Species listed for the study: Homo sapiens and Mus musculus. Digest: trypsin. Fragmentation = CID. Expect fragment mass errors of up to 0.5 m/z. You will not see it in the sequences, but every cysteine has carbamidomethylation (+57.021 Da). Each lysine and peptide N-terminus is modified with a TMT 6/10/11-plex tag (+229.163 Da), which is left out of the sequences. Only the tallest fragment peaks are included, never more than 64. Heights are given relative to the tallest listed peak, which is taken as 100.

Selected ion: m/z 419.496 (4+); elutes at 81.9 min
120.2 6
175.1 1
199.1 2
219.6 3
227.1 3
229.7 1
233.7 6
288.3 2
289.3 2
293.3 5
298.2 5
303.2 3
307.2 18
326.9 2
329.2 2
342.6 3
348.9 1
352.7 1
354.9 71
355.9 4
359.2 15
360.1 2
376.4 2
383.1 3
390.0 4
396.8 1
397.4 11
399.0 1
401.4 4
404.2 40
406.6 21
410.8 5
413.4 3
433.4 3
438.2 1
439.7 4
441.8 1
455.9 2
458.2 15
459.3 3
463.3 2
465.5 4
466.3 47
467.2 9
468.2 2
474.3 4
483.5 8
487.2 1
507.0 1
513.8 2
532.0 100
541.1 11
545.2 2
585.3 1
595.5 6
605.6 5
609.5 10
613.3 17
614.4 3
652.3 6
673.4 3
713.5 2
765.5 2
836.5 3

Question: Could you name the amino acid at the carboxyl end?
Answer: R, that is, arginine.

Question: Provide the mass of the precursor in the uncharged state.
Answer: Subtract 1.00728 from the m/z and multiply the result by 4: 1673.955 Da.

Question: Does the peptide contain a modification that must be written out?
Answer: Negative.

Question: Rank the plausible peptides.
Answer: VHFPEALGHVALR (confidence 99%)

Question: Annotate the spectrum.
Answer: 532.0 y10(2+); 354.9 y10(3+); 466.3 b2; 404.2 y11(3+); 406.6 b9(3+); 307.2 b3(2+); 613.3 b3; 458.2 y4; 359.2 y3; 541.1 b8(2+); 609.5 b9(2+); 467.2 b2 M+1; 483.5 y9(2+); 652.3 y6; 233.7 b2(2+); 120.2 imm(F); 614.4 b3 M+1; 836.5 y8; 383.1 y7(2+); 459.3 y4 M+1; 329.2 b1; 455.9 b6(2+); 360.1 y3 M+1; 326.9 y6(2+)

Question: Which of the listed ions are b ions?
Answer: b1, b2, b3, b6, b8 and b9.

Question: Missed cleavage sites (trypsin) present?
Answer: Missed sites: 0.